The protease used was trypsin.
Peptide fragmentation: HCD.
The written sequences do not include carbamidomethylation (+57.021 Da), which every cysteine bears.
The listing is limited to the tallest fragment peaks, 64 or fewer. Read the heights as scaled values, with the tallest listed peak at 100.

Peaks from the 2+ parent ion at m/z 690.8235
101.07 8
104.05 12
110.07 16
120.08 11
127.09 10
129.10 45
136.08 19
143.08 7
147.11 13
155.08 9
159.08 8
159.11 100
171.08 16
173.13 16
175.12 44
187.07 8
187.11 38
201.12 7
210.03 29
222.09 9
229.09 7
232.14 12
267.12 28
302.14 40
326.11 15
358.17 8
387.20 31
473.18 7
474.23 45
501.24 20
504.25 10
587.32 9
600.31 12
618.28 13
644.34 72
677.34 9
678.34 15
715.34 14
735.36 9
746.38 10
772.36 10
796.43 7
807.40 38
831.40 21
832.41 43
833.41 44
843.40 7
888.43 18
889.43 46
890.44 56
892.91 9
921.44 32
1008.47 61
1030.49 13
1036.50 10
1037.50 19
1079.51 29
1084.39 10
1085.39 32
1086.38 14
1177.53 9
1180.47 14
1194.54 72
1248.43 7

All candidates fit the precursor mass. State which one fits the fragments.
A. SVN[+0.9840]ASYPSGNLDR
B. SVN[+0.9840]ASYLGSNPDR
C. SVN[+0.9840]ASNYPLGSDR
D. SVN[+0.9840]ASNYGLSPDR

D, i.e. SVN[+0.9840]ASNYGLSPDR. Matches (b and y ions) = 7 for A, 9 for B, 9 for C and 12 for D.

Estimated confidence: 99%
Peaks accounted for: 136.08 Y immonium, 159.08 int(AS), 159.11 a(2), 173.13 int(LS-CO), 175.12 y(1), 187.07 int(N[+0.9840]A), 187.11 b(2), 201.12 int(LS), 302.14 b(3), 387.20 y(3), 474.23 y(4), 587.32 y(5), 644.34 y(6), 807.40 y(7), 921.44 y(8), 1008.47 y(9), 1079.51 y(10), 1194.54 y(11)